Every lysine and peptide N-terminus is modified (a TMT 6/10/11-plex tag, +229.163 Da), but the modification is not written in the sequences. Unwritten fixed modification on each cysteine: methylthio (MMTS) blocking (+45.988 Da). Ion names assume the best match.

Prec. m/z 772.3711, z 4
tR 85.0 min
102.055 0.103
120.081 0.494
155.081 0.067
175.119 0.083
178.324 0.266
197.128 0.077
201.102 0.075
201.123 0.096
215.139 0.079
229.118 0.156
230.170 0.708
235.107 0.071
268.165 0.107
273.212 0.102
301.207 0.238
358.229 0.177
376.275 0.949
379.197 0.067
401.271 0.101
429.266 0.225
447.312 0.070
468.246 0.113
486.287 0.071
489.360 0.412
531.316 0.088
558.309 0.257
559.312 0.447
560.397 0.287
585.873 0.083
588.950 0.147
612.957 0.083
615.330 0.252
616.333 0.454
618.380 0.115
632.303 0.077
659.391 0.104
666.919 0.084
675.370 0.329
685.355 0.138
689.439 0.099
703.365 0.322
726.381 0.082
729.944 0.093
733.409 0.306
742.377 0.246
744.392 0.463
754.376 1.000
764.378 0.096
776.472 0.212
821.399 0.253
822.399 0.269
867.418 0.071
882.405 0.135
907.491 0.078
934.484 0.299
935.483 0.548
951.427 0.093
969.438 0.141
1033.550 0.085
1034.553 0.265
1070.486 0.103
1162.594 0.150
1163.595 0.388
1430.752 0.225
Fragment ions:
376.275 → y1
489.360 → y2
560.397 → y3
689.439 → y4
776.472 → y5
358.229 → b1
618.380 → b3
733.409 → b4
882.405 → b5
969.438 → b6
1070.486 → b7
951.427 → b6-H2O
102.055 → imm. E
120.081 → imm. F
230.170 → tag ion
Likeliest peptide: QFLDCSTTQSDLTLCEGFSEALK (prob. 99%)
Mods: only the fixed ones | Chemical formula: C126[13C]8H214N28[15N]2O44S4 | Calculated mass: 3085.4522 Da | Matched intensity: 31% | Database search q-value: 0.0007 | From protein: Coiled-coil-helix-coiled-coil-helix domain containing 10 (Chchd10, Q7TNL9) | Protein positions: 104-126 | Organism: Mus musculus | Observed mass: 3085.455 Da | Stretches of unproven order: F2-L3, T8-F18

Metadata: Organism: Mus musculus. Conditions of this sample: strain: C57BL/6J; material: quadriceps muscle; extract: TiO2 phosphopeptide enrichment (acetyl-lysine flow-through); sex: female; mixed groups: young, aged, aged + Corylin, pooled reference. Proteins were cut into peptides with trypsin. Acquired on Orbitrap Fusion Lumos.